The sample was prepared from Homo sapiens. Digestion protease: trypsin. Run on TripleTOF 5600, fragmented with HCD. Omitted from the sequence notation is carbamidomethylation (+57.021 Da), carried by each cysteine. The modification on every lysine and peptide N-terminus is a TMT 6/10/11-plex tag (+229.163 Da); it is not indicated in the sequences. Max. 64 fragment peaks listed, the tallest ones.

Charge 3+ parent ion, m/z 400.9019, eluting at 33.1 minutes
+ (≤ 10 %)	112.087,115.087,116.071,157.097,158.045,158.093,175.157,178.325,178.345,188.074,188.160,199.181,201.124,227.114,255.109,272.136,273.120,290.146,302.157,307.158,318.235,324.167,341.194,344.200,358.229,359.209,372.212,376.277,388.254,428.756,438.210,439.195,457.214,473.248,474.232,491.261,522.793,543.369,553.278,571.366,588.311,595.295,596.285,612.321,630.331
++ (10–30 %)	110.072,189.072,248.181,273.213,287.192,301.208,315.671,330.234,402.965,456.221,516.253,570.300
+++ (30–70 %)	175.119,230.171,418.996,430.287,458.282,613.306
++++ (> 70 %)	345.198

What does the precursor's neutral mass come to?
The calculation (m/z − 1.00728) × 3 returns 1199.684 Da.

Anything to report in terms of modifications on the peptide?
Negative.

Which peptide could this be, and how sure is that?
DLLPSRDR
Match confidence: near certain

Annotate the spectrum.
112.09,immonium R-NH3
158.09,y1-NH3+
175.12,y1+
230.17,intact tag
272.14,y2-H2O+
273.12,y2-NH3+
290.15,y2+
307.16,y5-NH3++
315.67,y5++
341.19,int. PSR
345.20,b1+
372.21,y6++
428.76,y7++
430.29,a2+
456.22,int. PSRD
458.28,b2+
516.25,y4-NH3+
543.37,a3+
571.37,b3+
612.32,y5-H2O+
613.31,y5-NH3+
630.33,y5+